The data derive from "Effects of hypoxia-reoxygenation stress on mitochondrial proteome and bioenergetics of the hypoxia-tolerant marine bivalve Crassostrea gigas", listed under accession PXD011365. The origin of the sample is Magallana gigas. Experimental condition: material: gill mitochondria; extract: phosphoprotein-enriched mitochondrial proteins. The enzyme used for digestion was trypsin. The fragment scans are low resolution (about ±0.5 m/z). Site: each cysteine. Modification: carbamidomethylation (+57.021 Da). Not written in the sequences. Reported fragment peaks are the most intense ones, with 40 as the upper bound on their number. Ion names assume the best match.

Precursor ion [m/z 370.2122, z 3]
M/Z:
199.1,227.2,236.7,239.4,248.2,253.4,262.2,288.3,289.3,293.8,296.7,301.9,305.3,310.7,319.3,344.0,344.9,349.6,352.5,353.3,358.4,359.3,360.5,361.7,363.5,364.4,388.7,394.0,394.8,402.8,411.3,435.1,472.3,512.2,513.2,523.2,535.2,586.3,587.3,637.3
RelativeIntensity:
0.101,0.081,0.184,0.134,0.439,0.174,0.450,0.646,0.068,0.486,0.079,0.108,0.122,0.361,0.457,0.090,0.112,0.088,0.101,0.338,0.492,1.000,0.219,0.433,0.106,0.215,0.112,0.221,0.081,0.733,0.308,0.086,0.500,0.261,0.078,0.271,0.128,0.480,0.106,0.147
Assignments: 236.7 -> y4 2+; 253.4 -> b5-H2O 2+; 262.2 -> b5 2+; 288.3 -> y2; 293.8 -> y5 2+; 319.3 -> b6 2+; 359.3 -> y3; 364.4 -> prec-H2O 3+; 394.0 -> y7 2+; 411.3 -> b8 2+; 472.3 -> y4; 523.2 -> b5; 586.3 -> y5; 587.3 -> y5 iso1; 637.3 -> b6
Ranking:
1. GHQSLNLALR [0.99]
PTMs: none; Calculated mass: 1107.6149 Da; Precursor error: -0.1 ppm; Backbone bonds with an ion: 5 of 9; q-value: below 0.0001